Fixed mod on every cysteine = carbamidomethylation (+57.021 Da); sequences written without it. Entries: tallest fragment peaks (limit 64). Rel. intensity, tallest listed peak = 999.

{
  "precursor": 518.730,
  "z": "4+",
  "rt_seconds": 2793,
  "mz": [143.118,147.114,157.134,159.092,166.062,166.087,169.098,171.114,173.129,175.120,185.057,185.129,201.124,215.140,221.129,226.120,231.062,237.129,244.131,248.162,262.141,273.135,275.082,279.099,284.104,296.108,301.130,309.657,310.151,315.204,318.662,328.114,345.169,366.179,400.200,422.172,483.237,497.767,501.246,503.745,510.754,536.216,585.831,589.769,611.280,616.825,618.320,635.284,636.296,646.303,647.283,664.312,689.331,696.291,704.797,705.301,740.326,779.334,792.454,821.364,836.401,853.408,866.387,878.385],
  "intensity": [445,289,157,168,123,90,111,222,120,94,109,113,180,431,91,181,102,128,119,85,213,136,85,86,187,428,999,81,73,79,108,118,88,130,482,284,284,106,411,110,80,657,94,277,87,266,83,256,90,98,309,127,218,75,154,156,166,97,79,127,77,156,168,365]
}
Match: YHVTYDDGDKGWVNCDK, 99%
PTMs: only the fixed ones; Theoretical neutral mass: 2070.8742 Da; Backbone bonds with an ion: 14 of 16; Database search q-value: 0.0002; Observed mass: 2070.891 Da; Residues whose order the peaks leave open: Y1-H2, G8-D9
Interpreted peaks: 147.114 y1, 159.092 W immonium, 173.129 internal VT-CO, 201.124 internal VT, 231.062 internal DD, 244.131 y2-H2O, 262.141 y2, 273.135 a2, 275.082 internal NC, 279.099 internal YD, 301.130 b2, 400.200 b3, 422.172 y3, 483.237 b4-H2O, 501.246 b4, 503.745 y8^2, 536.216 y4, 589.769 y10^2, 635.284 y5, 646.303 b5-H2O, 647.283 y11^2, 664.312 b5, 704.797 y12^2, 705.301 y12^2 iso1, 779.334 b6, 821.364 y6, 878.385 y7

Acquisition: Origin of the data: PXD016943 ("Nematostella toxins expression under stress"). Species of origin: Nematostella vectensis. Sample details: material: whole polyps (3 females pooled); strain: North Carolina population; treatment: control (20 °C, normal conditions). Digested with trypsin. Acquired on Q Exactive with HCD.